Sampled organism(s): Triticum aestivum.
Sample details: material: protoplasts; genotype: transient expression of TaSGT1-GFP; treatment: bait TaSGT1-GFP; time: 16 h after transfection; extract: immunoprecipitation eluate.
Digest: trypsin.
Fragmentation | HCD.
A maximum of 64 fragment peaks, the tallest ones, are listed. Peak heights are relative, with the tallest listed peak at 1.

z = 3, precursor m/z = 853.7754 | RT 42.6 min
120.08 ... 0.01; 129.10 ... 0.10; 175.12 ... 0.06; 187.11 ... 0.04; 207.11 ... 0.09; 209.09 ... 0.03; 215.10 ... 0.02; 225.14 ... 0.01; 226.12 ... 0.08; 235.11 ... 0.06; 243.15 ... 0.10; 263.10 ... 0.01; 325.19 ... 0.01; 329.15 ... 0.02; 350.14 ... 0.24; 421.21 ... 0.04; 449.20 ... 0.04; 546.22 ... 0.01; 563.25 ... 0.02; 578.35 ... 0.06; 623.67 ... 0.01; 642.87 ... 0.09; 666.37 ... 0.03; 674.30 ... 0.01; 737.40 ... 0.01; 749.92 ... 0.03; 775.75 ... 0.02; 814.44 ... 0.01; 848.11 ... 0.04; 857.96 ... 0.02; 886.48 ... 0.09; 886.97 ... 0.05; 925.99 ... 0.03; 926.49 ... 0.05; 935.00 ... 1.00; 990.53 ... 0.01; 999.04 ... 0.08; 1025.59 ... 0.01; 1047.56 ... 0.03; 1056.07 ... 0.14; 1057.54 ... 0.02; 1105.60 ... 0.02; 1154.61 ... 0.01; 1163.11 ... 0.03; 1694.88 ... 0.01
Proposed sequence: SFDVNKPGSEVDEIRGGVAGGSILR
Estimated confidence: 0.99
Modifications: none
Monoisotopic mass: 2558.3089 Da
Precursor error: -1.8 ppm
Share of listed intensity explained: 85%
Observed mass: 2558.304 Da
Fragment annotation:
* 120.08 = immonium F
* 175.12 = y1+
* 187.11 = DV-CO internal
* 207.11 = a2+
* 215.10 = DV internal
* 235.11 = b2+
* 243.15 = NK internal
* 263.10 = FD internal
* 329.15 = DVN internal
* 350.14 = b3+
* 421.21 = a4+
* 449.20 = b4+
* 546.22 = b5-NH3+
* 563.25 = b5+
* 578.35 = y12++
* 642.87 = y13++
* 737.40 = y22+++
* 749.92 = y15++
* 775.75 = y23+++
* 814.44 = y16++
* 848.11 = precursor-NH3+++
* 857.96 = y17++
* 925.99 = y19-H2O++
* 926.49 = y19-NH3++
* 935.00 = y19++
* 990.53 = y20-NH3++
* 999.04 = y20++
* 1025.59 = y11-NH3+
* 1047.56 = y21-NH3++
* 1056.07 = y21++
* 1105.60 = y22++
* 1154.61 = y23-NH3++
* 1163.11 = y23++